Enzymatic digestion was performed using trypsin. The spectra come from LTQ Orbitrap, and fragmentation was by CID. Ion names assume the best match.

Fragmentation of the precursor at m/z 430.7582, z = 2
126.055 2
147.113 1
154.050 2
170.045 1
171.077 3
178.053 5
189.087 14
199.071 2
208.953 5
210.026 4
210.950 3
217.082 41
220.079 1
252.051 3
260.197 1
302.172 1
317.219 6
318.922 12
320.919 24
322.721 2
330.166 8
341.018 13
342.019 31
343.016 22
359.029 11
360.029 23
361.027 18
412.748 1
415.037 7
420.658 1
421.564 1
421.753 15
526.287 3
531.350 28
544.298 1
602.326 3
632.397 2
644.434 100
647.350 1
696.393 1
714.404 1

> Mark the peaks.
147.113 → y1 +K
260.197 → y2 +L
317.219 → y3 +G
531.350 → y5 +TI
644.434 → y6 +I
322.721 → y6(2+)
217.082 → b2 +SE
330.166 → b3 +I
544.298 → b5 +TI
714.404 → b7 +GL
199.071 → b2-H2O
526.287 → b5-H2O
696.393 → b7-H2O
189.087 → a2
302.172 → a3
421.753 → prec-H2O(2+)

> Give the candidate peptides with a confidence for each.
SEITIGLK 98%

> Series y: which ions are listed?
y1, y2, y3, y5 and y6.